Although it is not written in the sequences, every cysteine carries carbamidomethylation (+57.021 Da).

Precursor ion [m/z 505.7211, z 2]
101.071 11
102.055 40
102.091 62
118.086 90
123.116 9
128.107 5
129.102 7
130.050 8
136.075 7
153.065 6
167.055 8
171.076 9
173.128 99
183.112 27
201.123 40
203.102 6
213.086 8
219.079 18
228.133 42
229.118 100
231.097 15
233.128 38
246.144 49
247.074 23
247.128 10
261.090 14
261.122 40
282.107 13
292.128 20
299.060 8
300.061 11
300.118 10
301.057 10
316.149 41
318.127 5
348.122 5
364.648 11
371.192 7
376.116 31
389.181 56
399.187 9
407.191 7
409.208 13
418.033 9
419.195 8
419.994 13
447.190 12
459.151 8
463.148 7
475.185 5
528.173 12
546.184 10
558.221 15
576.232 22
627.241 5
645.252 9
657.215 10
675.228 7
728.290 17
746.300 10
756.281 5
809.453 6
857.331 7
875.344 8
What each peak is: 102.055 Imm-E, 118.086 y1, 173.128 a2, 183.112 b2-H2O, 201.123 b2, 229.118 y2-H2O, 247.128 y2, 300.118 internal EST-H2O, 316.149 b3, 318.127 internal EST, 348.122 internal MES, 376.116 internal DME, 419.195 a4, 447.190 b4, 463.148 internal DMES, 475.185 internal VDME, 558.221 b5-H2O, 576.232 b5, 645.252 b6-H2O, 746.300 b7-H2O, 875.344 b8-H2O
Call: TVDMESTEV, probability 99%
Formula: C40H67N9O19S; Calculated monoisotopic mass: 1009.4274 Da; Explained intensity: 48%; Bonds covered: 6 of 8; Protein: Alpha-S2-casein (CSN1S2, P02663); Location: 153-161; Measured neutral mass: 1009.428 Da; Termini: one end was not made by the enzyme; Order taken from the database: T1-V2, S6-T7

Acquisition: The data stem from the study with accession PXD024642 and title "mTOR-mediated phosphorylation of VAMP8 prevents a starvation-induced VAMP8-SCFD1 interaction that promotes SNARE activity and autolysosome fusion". The sample was prepared from Homo sapiens. Protease used: trypsin. Recorded with HCD fragmentation (instrument: LTQ Orbitrap).